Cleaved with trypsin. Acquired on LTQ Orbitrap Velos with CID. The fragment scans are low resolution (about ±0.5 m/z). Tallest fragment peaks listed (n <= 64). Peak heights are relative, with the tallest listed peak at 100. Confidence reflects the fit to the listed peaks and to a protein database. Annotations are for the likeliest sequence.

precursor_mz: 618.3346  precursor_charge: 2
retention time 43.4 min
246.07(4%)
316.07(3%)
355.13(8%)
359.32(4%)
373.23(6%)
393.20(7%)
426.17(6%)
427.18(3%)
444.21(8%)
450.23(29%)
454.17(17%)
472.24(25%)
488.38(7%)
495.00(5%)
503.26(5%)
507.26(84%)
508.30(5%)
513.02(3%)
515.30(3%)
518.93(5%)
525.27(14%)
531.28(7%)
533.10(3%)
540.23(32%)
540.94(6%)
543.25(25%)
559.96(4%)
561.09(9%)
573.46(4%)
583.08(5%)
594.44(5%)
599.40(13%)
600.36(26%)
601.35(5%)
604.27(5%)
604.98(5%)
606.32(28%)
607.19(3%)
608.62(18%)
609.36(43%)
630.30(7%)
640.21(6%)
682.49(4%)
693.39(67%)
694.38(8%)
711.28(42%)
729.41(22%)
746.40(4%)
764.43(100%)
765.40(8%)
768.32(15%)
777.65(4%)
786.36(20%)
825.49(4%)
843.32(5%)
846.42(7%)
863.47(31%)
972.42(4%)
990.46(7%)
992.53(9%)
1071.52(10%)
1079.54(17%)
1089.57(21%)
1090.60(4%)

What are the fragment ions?
mz,ion
246.07,y2
355.13,b4-H2O
373.23,b4
393.20,y3
444.21,a5
450.23,y4
454.17,b5-H2O
472.24,b5
507.26,y5
508.30,y5 isotope
515.30,a6
525.27,b6-H2O
540.23,y11²⁺
543.25,b6
606.32,y6
607.19,y6 isotope
609.36,precursor-H2O²⁺
630.30,b7
693.39,y7
694.38,y7 isotope
711.28,b8-H2O
729.41,b8
746.40,y8-H2O
764.43,y8
765.40,y8 isotope
768.32,b9-H2O
786.36,b9
825.49,b10-H2O
843.32,b10
846.42,y9-NH3
863.47,y9
972.42,b11-H2O
990.46,b11
992.53,y10
1071.52,b12-H2O
1079.54,y11
1089.57,b12
1090.60,b12 isotope

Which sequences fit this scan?
1. GVSEVASVGGFVK (prob. 99%)

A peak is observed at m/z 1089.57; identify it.
Identity of m/z 1089.57: b12 - the first 12 residues (GVSEVASVGGFV), charge 1+.

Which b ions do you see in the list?
b4, b5, b6, b7, b8, b9, b10, b11 and b12.

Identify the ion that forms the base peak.
m/z 764.43 is identified as y8, representing the last 8 residues (ASVGGFVK), charge 1+.

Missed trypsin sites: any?
Missed cleavages: none.